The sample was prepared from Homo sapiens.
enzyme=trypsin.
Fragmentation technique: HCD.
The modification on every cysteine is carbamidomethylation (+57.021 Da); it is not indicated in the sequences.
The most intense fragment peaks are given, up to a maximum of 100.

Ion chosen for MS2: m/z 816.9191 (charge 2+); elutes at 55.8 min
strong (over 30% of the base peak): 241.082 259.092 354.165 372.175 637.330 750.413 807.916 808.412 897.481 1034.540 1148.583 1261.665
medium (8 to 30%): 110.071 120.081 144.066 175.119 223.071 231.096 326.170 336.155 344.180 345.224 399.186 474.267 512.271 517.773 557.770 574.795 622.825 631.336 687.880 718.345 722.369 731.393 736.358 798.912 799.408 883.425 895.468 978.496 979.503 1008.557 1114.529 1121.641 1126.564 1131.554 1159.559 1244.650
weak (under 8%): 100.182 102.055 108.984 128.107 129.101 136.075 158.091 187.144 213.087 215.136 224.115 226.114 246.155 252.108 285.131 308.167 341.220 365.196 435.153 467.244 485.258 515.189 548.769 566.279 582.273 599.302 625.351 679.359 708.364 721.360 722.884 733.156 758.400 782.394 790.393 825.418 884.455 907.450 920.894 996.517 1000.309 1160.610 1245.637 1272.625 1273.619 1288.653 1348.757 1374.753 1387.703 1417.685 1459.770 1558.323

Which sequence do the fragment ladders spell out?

With m/z 816.9191 and charge 2+, the precursor has a neutral mass of 1631.824 Da.

The y series goes from the C-terminus, and its starting value is water plus a proton (19.018):
y1 175.119: +156.101 = R
y2 246.155: +71.036 = A
y3 345.224: +99.069 = V
y4 474.267: +129.043 = E
y5 637.330: +163.063 = Y
y6 750.413: +113.083 = L/I
y7 897.481: +147.068 = F
y8 1034.540: +137.059 = H
y9 1148.583: +114.043 = N
y10 1261.665: +113.082 = L/I
y11 1374.753: +113.088 = L/I
Remaining mass between the last y ion and MH+: 258.08 = possibly E + E

Beginning at a proton (1.007), read the b ions from the N-terminus:
b2 259.092: +258.085 = possibly E + E
b3 372.175: +113.083 = L/I
b4 485.258: +113.083 = L/I
b5 599.302: +114.044 = N
b6 736.358: +137.056 = H
b7 883.425: +147.067 = F
b8 996.517: +113.092 = L/I

These singly charged ions give only part of the sequence: <gap 258.085>LLNHFLYEVAR. L = Leu or Ile.

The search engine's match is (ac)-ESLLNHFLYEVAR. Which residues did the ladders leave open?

(ac)-ES weighs 258.085, for the gap of 258.085.
Calculated mass 1631.831 Da; observed 1631.824 Da.

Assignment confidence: 99%
Peak labels: 102.055 is imm(E), 110.071 is imm(H), 120.081 is imm(F), 136.075 is imm(Y), 144.066 is a1, 158.091 is y1-NH3, 175.119 is y1, 224.115 is int(NH-CO), 231.096 is a2, 241.082 is b2-H2O, 246.155 is y2, 252.108 is int(NH), 259.092 is b2, 341.220 is int(LLN), 344.180 is a3, 345.224 is y3, 354.165 is b3-H2O, 372.175 is b3, 467.244 is b4-H2O, 474.267 is y4, 485.258 is b4, 517.773 is y8++, 566.279 is y9-NH3++, 574.795 is y9++, 582.273 is b5-NH3, 599.302 is b5, 622.825 is y10-NH3++, 631.336 is y10++, 637.330 is y5, 679.359 is y11-NH3++, 687.880 is y11++, 708.364 is a6, 718.345 is b6-H2O, 721.360 is b12-NH3++, 722.884 is y12-NH3++, 731.393 is y12++, 736.358 is b6, 750.413 is y6, 807.916 is precursor-H2O++, 808.412 is precursor-NH3++, 883.425 is b7, 897.481 is y7, 978.496 is b8-H2O, 996.517 is b8, 1034.540 is y8, 1131.554 is y9-NH3, 1148.583 is y9, 1244.650 is y10-NH3, 1261.665 is y10, 1374.753 is y11